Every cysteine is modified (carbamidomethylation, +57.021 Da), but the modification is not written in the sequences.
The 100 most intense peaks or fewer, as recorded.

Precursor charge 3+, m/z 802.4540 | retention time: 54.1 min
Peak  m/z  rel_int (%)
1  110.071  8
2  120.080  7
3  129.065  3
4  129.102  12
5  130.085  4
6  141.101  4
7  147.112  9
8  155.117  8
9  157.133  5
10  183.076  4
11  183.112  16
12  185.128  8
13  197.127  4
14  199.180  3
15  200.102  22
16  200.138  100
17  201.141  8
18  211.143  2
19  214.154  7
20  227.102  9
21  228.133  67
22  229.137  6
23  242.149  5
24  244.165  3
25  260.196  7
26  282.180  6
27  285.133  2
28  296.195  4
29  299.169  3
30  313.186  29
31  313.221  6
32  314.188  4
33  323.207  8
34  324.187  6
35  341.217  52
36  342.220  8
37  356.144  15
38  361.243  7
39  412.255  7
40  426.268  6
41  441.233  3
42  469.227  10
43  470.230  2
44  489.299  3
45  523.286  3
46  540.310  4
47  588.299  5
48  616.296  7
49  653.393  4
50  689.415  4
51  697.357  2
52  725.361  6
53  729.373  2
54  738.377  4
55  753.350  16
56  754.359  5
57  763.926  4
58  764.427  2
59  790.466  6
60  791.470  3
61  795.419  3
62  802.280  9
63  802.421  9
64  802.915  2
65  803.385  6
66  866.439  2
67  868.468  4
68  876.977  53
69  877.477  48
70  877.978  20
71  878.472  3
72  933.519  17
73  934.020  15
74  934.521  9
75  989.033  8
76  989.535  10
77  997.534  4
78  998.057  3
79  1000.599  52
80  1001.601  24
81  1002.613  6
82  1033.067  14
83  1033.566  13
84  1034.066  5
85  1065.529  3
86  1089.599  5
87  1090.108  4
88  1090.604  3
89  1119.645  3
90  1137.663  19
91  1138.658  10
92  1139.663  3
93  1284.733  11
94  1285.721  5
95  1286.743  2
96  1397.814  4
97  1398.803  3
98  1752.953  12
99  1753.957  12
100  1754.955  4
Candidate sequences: {"NLLAQLPEELFHPLTSLQTLK": "confident, 99%"}
Formula: C111H181N27O32 | Error: +1.5 ppm | Protein match: Carboxypeptidase N subunit 2 (CPN2, P22792) | Location: 179-199 | Neutral mass: 2404.340 Da
Explained peaks:
  110.071 imm. H
  120.080 imm. F
  129.102 y1-H2O+
  130.085 y1-NH3+
  147.112 y1+
  157.133 internal-LA-CO
  185.128 internal-LA
  200.102 internal-AQ
  200.138 a2+
  201.141 a2+ iso1
  211.143 internal-LP
  214.154 internal-QL-CO
  227.102 internal-PE
  228.133 b2+
  229.137 b2+ iso1
  242.149 internal-QL
  260.196 y2+
  285.133 internal-FH
  313.186 internal-LAQ
  313.221 a3+
  314.188 internal-LAQ iso1
  323.207 b3-H2O+
  324.187 b3-NH3+
  341.217 b3+
  342.220 b3+ iso1
  356.144 internal-PEE
  361.243 y3+
  412.255 b4+
  426.268 internal-LLAQ
  469.227 internal-LPEE
  470.230 internal-LPEE iso1
  489.299 y4+
  523.286 b5-NH3+
  540.310 b5+
  616.296 internal-PEELF
  653.393 b6+
  689.415 y6+
  753.350 internal-PEELFH
  754.359 internal-PEELFH iso1
  763.926 y13++
  764.427 y13++ iso1
  790.466 y7+
  791.470 y7+ iso1
  868.468 y15-NH3++
  876.977 y15++
  877.477 y15++ iso1
  877.978 y15++ iso2
  933.519 y16++
  934.020 y16++ iso1
  934.521 y16++ iso2
  989.033 y17-NH3++
  989.535 y17-NH3++ iso1
  997.534 y17++
  1000.599 y9+
  1001.601 y9+ iso1
  1002.613 y9+ iso2
  1033.067 y18++
  1033.566 y18++ iso1
  1034.066 y18++ iso2
  1089.599 y19++
  1090.108 y19++ iso1
  1090.604 y19++ iso2
  1119.645 y10-H2O+
  1137.663 y10+
  1138.658 y10+ iso1
  1139.663 y10+ iso2
  1284.733 y11+
  1397.814 y12+
  1752.953 y15+
  1753.957 y15+ iso1
  1754.955 y15+ iso2

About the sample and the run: Sample source (organism): Homo sapiens. Sample details: material: urine; clinical group: healthy; extract: protein fraction (ultrafiltration retentate, digested); fraction: fraction 6; method: LC-MS/MS, Q Exactive. Tandem mass spectra were obtained by HCD.